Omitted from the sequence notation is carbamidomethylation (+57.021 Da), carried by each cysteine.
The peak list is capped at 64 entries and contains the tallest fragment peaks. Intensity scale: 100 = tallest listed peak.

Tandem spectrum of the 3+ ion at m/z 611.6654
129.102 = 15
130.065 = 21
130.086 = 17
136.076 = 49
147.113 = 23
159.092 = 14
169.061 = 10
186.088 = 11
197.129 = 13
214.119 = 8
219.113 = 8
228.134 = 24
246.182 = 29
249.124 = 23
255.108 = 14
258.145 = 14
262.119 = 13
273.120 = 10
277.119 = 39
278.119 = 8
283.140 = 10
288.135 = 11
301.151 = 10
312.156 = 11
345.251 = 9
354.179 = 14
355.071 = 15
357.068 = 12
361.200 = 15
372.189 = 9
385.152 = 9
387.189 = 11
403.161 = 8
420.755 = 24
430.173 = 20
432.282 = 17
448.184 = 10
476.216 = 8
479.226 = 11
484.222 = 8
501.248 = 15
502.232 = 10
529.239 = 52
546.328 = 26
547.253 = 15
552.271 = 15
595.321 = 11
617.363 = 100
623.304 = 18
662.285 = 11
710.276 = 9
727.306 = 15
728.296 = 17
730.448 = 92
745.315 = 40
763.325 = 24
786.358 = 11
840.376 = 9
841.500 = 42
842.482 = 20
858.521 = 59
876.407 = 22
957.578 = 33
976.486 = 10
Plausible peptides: {"EGFNVDTIVQLANSVVK": 0.99}
Modifications: none
Mass error: +3.5 ppm
Explained intensity: 55%
Bonds covered: 12 of 16
Order not shown by the fragments: E1-N4, V9-Q10
Peak assignments: 129.10 is y_1-H2O | 130.09 is y_1-NH3 | 147.11 is y_1 | 169.06 is b_2-H2O | 186.09 is internal AN | 214.12 is internal NV | 228.13 is internal VQ | 246.18 is y_2 | 255.11 is internal ANS-H2O | 262.12 is internal FN | 273.12 is internal ANS | 283.14 is internal NSV-H2O | 301.15 is internal NSV | 345.25 is y_3 | 372.19 is internal ANSV | 420.76 is y_8-H2O^2 | 430.17 is b_4-H2O | 432.28 is y_4 | 448.18 is b_4 | 476.22 is internal FNVD | 529.24 is b_5-H2O | 546.33 is y_5 | 547.25 is b_5 | 617.36 is y_6 | 662.29 is b_6 | 730.45 is y_7 | 745.32 is b_7-H2O | 763.33 is b_7 | 876.41 is b_8 | 957.58 is y_9

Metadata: Peptides were produced with trypsin as the protease. Ion dissociation was performed by HCD.